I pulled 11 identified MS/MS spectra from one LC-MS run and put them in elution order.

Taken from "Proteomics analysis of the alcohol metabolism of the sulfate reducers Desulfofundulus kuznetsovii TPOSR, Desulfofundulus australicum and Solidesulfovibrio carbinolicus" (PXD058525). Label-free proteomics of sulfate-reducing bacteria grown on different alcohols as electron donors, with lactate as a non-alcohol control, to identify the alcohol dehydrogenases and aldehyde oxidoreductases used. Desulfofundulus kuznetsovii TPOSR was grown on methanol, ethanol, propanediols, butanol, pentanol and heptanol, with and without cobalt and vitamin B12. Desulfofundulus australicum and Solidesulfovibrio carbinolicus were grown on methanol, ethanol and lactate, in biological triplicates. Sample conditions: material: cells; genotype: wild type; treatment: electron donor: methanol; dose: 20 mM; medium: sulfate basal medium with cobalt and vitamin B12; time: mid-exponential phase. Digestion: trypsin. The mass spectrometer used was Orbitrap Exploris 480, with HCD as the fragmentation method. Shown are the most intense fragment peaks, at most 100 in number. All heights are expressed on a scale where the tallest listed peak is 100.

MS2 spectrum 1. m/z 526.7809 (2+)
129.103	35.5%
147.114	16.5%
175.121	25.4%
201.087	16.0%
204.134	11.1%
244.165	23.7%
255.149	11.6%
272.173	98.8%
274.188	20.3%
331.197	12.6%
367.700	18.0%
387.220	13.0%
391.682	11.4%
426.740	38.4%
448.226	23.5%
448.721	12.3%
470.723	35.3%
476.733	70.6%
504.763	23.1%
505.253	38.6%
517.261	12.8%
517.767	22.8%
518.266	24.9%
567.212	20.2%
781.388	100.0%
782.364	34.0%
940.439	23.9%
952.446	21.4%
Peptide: AETPRPEPR - good, 90%
Monoisotopic mass: 1051.5411 Da
Explained intensity: 41%
Backbone bonds with an ion: 3 of 8
Measured neutral mass: 1051.547 Da
Peaks accounted for:
175.12  y1
201.09  b2
255.15  y2-NH3
272.17  y2
367.70  y6-NH3(2+)
426.74  y7(2+)
518.27  precursor-NH3(2+)
781.39  b7

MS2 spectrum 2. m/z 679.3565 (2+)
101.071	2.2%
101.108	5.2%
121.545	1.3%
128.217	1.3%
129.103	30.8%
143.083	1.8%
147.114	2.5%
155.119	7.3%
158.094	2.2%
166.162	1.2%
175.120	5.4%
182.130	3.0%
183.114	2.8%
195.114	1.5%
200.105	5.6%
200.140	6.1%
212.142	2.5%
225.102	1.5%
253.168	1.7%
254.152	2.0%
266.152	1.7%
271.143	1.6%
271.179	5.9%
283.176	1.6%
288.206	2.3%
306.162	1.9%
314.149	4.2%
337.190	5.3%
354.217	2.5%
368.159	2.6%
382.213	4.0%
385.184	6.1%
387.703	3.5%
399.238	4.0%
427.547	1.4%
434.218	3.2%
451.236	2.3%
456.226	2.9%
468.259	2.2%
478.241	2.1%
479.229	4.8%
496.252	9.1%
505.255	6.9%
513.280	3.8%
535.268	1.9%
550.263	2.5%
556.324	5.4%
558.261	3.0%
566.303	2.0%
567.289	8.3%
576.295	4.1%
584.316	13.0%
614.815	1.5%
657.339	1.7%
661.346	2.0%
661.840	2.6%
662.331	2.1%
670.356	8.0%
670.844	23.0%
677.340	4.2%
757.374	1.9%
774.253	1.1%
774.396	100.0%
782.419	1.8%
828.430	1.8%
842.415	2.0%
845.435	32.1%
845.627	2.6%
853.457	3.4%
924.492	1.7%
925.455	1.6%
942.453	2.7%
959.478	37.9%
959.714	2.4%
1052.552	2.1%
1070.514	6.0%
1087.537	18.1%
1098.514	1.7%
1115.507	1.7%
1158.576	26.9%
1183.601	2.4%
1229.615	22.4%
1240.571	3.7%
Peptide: KAAQNAPTAAQMR - firm, 99%
Monoisotopic mass: 1356.6932 Da
Explained intensity: 79%
Backbone bonds with an ion: 12 of 12
Measured neutral mass: 1356.698 Da
Peaks accounted for:
101.07  imm Q
101.11  a1
143.08  internal AA
158.09  y1-NH3
175.12  y1
182.13  b2-H2O
183.11  b2-NH3
200.11  internal AQ
200.14  b2
253.17  b3-H2O
254.15  b3-NH3
271.14  internal AAQ
271.18  b3
306.16  y2
314.15  internal AQN
382.21  b4-NH3
385.18  internal AAQN
387.70  y7(2+)
399.24  b4
434.22  y3
496.25  b5-NH3
505.26  y4
513.28  b5
535.27  y10-H2O(2+)
556.32  a6
566.30  b6-H2O
567.29  b6-NH3
576.30  y5
584.32  b6
670.36  precursor-H2O(2+)
670.84  precursor-NH3(2+)
677.34  y6
757.37  y7-NH3
774.40  y7
782.42  b8
845.44  y8
853.46  b9
924.49  b10
942.45  y9-NH3
959.48  y9
1052.55  b11
1070.51  y10-NH3
1087.54  y10
1158.58  y11
1183.60  b12
1229.62  y12

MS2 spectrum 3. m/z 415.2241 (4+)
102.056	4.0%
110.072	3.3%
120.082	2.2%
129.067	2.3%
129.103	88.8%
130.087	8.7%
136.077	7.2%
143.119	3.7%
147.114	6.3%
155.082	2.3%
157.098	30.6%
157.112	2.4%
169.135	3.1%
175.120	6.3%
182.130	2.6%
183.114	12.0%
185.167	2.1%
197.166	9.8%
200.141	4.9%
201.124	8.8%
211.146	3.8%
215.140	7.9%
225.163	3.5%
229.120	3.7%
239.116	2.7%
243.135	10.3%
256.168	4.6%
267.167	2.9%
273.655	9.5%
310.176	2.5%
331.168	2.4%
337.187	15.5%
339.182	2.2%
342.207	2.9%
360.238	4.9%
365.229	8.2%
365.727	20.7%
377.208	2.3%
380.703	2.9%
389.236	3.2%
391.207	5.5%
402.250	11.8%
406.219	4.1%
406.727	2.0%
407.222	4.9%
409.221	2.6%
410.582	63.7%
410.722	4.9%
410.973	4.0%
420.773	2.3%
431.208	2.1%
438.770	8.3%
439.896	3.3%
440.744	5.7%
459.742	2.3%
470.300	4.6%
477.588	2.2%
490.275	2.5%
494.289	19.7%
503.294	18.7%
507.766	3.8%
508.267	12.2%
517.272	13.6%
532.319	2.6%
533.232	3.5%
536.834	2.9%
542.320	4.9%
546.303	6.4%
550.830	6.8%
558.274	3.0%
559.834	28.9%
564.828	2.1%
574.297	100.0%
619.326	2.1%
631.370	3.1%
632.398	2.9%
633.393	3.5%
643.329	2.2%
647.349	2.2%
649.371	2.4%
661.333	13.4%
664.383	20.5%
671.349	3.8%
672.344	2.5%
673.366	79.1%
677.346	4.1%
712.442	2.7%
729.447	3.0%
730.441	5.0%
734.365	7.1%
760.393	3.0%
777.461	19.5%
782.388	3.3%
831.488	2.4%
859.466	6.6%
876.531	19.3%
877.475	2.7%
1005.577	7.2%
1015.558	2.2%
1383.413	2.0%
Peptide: QVLTHGYVVDGEGRK - good, 90%
Monoisotopic mass: 1656.8584 Da
Explained intensity: 22%
Backbone bonds with an ion: 8 of 14
Measured neutral mass: 1656.867 Da
Peaks accounted for:
102.06  imm E
110.07  imm H
129.10  y1-H2O
130.09  y1-NH3
136.08  imm Y
147.11  y1
200.14  a2
273.66  y5(2+)
331.17  y6(2+)
360.24  y3
380.70  y7(2+)
391.21  b7-H2O(2+)
410.72  precursor-H2O(4+)
410.97  precursor-H2O(4+) 13C
439.90  y12(3+)
440.74  b8-H2O(2+)
477.59  y13(3+)
490.28  b9-H2O(2+)
546.30  y5
619.33  b6-NH3
661.33  y6
760.39  y7
782.39  b7-NH3
859.47  y8

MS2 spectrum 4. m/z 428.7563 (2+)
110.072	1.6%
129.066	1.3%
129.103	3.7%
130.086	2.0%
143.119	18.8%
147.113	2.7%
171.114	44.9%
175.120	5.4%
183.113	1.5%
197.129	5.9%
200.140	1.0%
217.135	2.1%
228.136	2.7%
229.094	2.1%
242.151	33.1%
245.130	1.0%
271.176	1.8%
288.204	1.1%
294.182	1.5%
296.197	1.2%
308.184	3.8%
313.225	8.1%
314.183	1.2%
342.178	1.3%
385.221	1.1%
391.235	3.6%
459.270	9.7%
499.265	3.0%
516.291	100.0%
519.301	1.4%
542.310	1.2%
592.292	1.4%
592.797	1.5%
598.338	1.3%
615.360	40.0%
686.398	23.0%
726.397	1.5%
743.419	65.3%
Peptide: LGAVGGNIR - firm, 99%
Monoisotopic mass: 855.4926 Da
Explained intensity: 90%
Backbone bonds with an ion: 7 of 8
Measured neutral mass: 855.498 Da
Peaks accounted for:
129.07  internal GA
143.12  a2
171.11  b2
175.12  y1
200.14  internal NI-CO
228.14  internal NI
229.09  internal GGN
242.15  b3
271.18  y2-NH3
288.20  y2
308.18  y6(2+)
342.18  internal GGNI
385.22  y3-NH3
459.27  y4
499.27  y5-NH3
516.29  y5
598.34  y6-NH3
615.36  y6
686.40  y7
726.40  y8-NH3
743.42  y8

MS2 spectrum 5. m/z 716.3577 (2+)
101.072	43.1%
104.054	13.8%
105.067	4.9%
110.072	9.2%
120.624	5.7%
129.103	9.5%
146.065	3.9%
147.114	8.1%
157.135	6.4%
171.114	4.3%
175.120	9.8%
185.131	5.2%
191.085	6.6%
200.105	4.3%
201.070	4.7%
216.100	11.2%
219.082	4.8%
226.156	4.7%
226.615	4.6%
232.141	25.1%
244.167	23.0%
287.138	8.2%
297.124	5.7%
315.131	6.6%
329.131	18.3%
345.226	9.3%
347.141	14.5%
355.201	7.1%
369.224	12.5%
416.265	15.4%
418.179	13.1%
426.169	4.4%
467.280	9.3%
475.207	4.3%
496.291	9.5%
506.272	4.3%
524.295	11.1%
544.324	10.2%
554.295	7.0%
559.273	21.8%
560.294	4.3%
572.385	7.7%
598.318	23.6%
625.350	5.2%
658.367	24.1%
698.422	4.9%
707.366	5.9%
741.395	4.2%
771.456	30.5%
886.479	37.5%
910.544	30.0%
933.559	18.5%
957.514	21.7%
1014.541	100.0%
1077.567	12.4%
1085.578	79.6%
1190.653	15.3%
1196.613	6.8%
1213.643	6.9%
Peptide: MSQAGADLNQAIGR - firm, 99%
Monoisotopic mass: 1430.6936 Da
Explained intensity: 67%
Backbone bonds with an ion: 12 of 13
Measured neutral mass: 1430.701 Da
Peaks accounted for:
101.07  imm Q
104.05  imm M
157.14  internal AI-CO
171.11  internal IG
175.12  y1
185.13  internal AI
191.09  a2
200.11  internal QA
201.07  b2-H2O
216.10  internal SQ
219.08  b2
232.14  y2
287.14  internal SQA
315.13  internal AGAD
329.13  b3-H2O
345.23  y3
347.14  b3
416.27  y4
418.18  b4
475.21  b5
544.32  y5
598.32  y12-H2O(2+)
658.37  y6
771.46  y7
886.48  y8
957.51  y9
1014.54  y10
1085.58  y11
1196.61  y12-NH3
1213.64  y12

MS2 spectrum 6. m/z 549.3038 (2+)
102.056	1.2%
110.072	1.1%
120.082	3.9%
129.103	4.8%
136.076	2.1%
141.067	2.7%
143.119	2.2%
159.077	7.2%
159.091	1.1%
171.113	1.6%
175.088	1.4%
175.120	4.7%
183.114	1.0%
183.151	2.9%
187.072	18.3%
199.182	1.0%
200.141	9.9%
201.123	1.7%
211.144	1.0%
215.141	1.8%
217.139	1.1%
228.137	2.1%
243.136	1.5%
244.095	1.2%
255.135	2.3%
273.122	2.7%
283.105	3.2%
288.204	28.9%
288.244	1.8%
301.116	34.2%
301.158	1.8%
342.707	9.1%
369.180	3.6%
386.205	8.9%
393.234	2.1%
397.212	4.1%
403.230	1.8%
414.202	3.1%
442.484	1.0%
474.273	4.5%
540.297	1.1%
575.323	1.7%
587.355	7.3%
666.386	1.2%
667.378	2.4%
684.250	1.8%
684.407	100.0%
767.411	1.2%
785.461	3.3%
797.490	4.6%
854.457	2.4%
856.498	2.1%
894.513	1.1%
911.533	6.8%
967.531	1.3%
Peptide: GENLPLADIR - firm, 99%
Monoisotopic mass: 1096.5877 Da
Explained intensity: 83%
Backbone bonds with an ion: 8 of 9
Measured neutral mass: 1096.593 Da
Peaks accounted for:
102.06  imm E
159.08  a2
175.12  y1
183.15  internal LP-CO
187.07  b2
200.14  internal NL-CO
211.14  internal LP
228.14  internal NL
244.10  internal EN
273.12  a3
283.11  b3-H2O
288.20  y2
301.12  b3
342.71  y6(2+)
386.21  y3-NH3
397.21  internal PLAD
403.23  y3
414.20  b4
474.27  y4
540.30  precursor-H2O(2+)
587.36  y5
667.38  y6-NH3
684.41  y6
797.49  y7
894.51  y8-NH3
911.53  y8

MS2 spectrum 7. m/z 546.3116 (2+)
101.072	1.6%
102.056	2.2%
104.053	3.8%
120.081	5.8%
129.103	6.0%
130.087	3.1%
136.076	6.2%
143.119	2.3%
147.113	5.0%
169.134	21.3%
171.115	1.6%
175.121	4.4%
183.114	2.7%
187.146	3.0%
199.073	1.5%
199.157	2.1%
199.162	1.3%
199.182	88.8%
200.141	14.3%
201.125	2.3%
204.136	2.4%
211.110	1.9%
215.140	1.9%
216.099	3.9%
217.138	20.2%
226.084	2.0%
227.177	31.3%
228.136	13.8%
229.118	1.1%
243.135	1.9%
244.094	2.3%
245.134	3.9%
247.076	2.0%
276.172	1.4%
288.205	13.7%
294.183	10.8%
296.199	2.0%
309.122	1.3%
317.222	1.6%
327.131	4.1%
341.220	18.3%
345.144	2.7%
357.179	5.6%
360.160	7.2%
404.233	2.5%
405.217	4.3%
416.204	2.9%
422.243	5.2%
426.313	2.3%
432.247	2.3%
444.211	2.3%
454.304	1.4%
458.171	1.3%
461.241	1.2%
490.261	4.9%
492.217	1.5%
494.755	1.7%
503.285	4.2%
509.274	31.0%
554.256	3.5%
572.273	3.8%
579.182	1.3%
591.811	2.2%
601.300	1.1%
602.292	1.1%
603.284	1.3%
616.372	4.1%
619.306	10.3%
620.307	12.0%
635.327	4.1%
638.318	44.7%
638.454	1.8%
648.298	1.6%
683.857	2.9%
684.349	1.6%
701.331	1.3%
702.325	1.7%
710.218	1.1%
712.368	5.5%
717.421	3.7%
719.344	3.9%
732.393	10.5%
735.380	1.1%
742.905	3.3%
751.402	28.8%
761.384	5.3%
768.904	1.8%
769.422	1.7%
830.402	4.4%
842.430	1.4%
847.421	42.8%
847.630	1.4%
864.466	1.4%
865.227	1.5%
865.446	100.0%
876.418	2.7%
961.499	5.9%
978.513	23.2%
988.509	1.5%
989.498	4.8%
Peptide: LLNIESQFK - firm, 99%
Monoisotopic mass: 1090.6023 Da
Explained intensity: 61%
Backbone bonds with an ion: 7 of 8
Measured neutral mass: 1090.609 Da
Peaks accounted for:
101.07  imm Q
102.06  imm E
120.08  imm F
129.10  y1-H2O
130.09  y1-NH3
147.11  y1
199.18  a2
200.14  internal LN-CO
215.14  internal IE-CO
216.10  internal SQ
227.18  b2
228.14  internal LN
243.14  internal IE
276.17  y2-H2O
294.18  y2
327.13  internal ESQ-H2O
341.22  b3
345.14  internal ESQ
357.18  internal NIE
404.23  y3-H2O
405.22  y3-NH3
422.24  y3
426.31  a4
444.21  internal NIES
454.30  b4
509.27  y4
620.31  y5-H2O
638.32  y5
751.40  y6
865.45  y7
961.50  y8-NH3
Probable co-eluting peptide: LMDLESDLR (2+, m/z 546.28): y1 175.12, b2 245.13, y2 288.21, b3 360.16, y4 490.26, b5 602.29, y5 619.31, y6 732.39, y7 847.42

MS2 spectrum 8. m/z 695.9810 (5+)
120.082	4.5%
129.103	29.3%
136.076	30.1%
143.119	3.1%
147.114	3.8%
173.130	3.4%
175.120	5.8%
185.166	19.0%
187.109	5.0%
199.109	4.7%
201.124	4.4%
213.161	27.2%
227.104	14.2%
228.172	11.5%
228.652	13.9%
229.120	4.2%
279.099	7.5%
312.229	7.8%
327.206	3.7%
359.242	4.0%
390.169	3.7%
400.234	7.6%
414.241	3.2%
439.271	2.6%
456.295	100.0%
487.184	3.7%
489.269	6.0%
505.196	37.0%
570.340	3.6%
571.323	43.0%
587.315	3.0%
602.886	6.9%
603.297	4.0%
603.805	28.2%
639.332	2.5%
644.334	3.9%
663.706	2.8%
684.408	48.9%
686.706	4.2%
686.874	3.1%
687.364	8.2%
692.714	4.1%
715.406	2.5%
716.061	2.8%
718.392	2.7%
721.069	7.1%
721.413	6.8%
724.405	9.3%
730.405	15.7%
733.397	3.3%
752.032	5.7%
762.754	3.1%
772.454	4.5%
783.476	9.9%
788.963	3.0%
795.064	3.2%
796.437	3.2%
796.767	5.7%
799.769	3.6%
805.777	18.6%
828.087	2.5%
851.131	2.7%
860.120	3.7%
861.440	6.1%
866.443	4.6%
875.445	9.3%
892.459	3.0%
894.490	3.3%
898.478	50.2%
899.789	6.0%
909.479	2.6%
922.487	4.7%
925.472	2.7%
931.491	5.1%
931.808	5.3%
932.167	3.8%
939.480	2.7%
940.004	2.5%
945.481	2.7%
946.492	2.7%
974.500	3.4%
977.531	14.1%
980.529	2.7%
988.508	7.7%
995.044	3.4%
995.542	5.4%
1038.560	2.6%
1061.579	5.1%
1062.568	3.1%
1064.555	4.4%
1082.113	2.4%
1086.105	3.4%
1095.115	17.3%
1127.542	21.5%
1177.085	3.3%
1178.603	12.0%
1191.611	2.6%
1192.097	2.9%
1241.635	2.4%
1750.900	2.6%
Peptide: VLVKPPTAELRPNQKDSDSLPEYDVLDPALR - firm, 99%
Monoisotopic mass: 3474.8358 Da
Explained intensity: 65%
Backbone bonds with an ion: 16 of 30
Measured neutral mass: 3474.869 Da
Peaks accounted for:
136.08  imm Y
173.13  internal SL-CO
175.12  y1
185.17  a2
199.11  internal PT
201.12  internal SL
213.16  b2
227.10  internal PE
228.17  internal VK
228.65  y4(2+)
229.12  internal LD
279.10  internal YD
312.23  b3
359.24  y3
390.17  internal PEY
439.27  y4-NH3
456.30  y4
505.20  internal PEYD
571.32  y5
602.89  b11(2+)
644.33  y11(2+)
663.71  b18(3+)
684.41  y6
692.71  b19(3+)
730.41  b20(3+)
762.75  b21(3+)
772.45  b14(2+)
783.48  y7
805.78  b22(3+)
860.12  b23(3+)
898.48  b24(3+)
931.49  b25(3+)
995.04  b18(2+)
995.54  b18(2+) 13C
1038.56  b19(2+)
1061.58  y9
1086.11  b20-H2O(2+)
1095.12  b20(2+)
1127.54  y20-H2O(2+)
Probable co-eluting peptide: LVNSPFYGLPQR (2+, m/z 695.89): b3 327.21, y3 400.23, y5 570.34, y8 977.53, y9 1064.56, y10 1178.60

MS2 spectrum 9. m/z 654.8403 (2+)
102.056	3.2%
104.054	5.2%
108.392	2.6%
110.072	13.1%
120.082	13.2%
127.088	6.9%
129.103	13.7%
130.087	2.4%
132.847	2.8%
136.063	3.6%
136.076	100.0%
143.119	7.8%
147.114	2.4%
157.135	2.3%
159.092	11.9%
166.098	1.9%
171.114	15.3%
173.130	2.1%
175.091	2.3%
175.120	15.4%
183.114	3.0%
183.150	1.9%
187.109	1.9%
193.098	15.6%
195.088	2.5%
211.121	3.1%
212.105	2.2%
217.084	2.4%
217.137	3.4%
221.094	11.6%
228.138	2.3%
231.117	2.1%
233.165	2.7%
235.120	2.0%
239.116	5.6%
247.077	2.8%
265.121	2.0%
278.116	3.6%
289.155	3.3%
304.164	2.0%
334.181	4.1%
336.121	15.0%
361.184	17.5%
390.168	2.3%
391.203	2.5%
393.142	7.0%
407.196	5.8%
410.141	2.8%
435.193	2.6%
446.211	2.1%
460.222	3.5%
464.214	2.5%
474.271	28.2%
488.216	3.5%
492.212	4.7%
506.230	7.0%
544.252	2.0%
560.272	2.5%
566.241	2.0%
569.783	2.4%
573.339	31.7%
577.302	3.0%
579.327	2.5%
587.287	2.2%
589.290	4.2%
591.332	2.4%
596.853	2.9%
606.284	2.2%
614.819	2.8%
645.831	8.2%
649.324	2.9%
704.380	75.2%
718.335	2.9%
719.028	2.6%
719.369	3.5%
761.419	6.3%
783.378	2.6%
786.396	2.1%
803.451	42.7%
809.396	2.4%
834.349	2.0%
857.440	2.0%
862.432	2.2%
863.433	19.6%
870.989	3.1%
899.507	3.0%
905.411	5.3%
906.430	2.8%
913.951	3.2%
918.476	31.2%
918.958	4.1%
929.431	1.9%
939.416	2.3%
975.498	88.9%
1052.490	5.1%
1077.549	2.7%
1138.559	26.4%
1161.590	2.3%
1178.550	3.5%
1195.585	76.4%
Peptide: IGYGDVMVLGER - firm, 99%
Monoisotopic mass: 1307.6544 Da
Explained intensity: 73%
Backbone bonds with an ion: 11 of 11
Measured neutral mass: 1307.666 Da
Peaks accounted for:
102.06  imm E
104.05  imm M
136.08  imm Y
143.12  a2
171.11  b2
175.12  y1
193.10  internal GY-CO
221.09  internal GY
231.12  internal VM
278.12  internal GYG
304.16  y2
334.18  b3
336.12  internal YGD
361.18  y3
391.20  b4
393.14  internal GYGD
435.19  internal YGDV
474.27  y4
488.22  b5-H2O
506.23  b5
569.78  y10(2+)
573.34  y5
587.29  b6-H2O
589.29  y11-H2O(2+)
645.83  precursor-H2O(2+)
704.38  y6
718.34  b7-H2O
803.45  y7
918.48  y8
975.50  y9
1138.56  y10
1178.55  y11-NH3
1195.59  y11

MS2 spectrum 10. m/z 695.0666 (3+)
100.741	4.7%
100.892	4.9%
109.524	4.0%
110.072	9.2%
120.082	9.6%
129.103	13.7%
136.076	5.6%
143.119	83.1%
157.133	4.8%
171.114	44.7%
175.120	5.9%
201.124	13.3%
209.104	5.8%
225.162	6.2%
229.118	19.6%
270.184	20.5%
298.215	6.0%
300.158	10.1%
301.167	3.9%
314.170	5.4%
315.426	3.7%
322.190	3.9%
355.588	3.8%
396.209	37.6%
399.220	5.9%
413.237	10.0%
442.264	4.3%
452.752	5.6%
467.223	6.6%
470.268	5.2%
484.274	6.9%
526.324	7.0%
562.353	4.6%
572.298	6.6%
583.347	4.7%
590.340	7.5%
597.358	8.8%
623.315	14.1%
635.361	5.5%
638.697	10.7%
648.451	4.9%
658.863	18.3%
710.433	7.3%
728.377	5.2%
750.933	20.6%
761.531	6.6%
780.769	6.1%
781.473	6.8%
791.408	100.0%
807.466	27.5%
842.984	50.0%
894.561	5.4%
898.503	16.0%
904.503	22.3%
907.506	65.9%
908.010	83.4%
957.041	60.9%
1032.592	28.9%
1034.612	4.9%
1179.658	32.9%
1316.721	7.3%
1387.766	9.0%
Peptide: GIVEALIAHFKLPAGVYER - firm, 99%
Monoisotopic mass: 2082.1626 Da
Explained intensity: 84%
Backbone bonds with an ion: 14 of 18
Measured neutral mass: 2082.178 Da
Peaks accounted for:
110.07  imm H
120.08  imm F
136.08  imm Y
143.12  a2
171.11  b2
175.12  y1
201.12  internal VE-CO
209.10  internal AH
229.12  internal VE
270.18  b3
298.22  internal ALI
300.16  internal VEA
322.19  internal IAH
396.21  y7(2+)
399.22  b4
452.75  y8(2+)
467.22  y3
470.27  b5
583.35  b6
590.34  y10(2+)
623.32  y5
658.86  y11(2+)
750.93  y13(2+)
791.41  y7
807.47  y14(2+)
842.98  y15(2+)
898.50  y16-H2O(2+)
904.50  y8
907.51  y16(2+)
908.01  y16(2+) 13C
957.04  y17(2+)
1032.59  y9
1179.66  y10
1316.72  y11
1387.77  y12

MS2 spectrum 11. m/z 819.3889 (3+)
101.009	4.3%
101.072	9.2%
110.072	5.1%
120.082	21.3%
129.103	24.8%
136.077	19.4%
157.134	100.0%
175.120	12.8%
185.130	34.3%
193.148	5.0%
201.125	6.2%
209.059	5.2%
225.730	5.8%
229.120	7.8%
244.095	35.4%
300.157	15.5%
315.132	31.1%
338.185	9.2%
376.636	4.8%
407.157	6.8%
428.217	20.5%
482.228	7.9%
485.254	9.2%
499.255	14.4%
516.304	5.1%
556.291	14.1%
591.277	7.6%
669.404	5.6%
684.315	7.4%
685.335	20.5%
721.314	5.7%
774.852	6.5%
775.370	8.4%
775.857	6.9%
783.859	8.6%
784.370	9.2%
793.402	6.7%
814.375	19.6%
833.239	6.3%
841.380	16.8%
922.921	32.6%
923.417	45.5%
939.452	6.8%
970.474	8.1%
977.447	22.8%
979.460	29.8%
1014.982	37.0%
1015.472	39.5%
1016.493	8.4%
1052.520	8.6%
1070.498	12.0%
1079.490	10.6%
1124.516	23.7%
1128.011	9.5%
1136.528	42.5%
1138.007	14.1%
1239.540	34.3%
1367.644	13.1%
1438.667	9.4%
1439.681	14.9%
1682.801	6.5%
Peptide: AIDQALYDQAKDFYEEAFYR - firm, 99%
Monoisotopic mass: 2455.1332 Da
Explained intensity: 78%
Backbone bonds with an ion: 18 of 19
Measured neutral mass: 2455.145 Da
Peaks accounted for:
101.07  imm Q
120.08  imm F
136.08  imm Y
157.13  a2
175.12  y1
185.13  b2
201.13  internal ID-CO
229.12  internal ID
244.10  internal DQ
300.16  b3
315.13  internal DQA
338.19  y2
407.16  internal YDQ
428.22  b4
482.23  b5-NH3
485.25  y3
499.26  b5
556.29  y4
684.32  y10(2+)
685.34  y5
775.37  y12-NH3(2+)
783.86  y12(2+)
814.38  y6
841.38  y13(2+)
922.92  y14(2+)
923.42  y14(2+) 13C
977.45  y7
979.46  y15(2+)
1014.98  y16(2+)
1070.50  y17-NH3(2+)
1124.52  y8
1128.01  y18-NH3(2+)
1136.53  y18(2+)
1239.54  y9
1367.64  y10
1438.67  y11
1439.68  y11 13C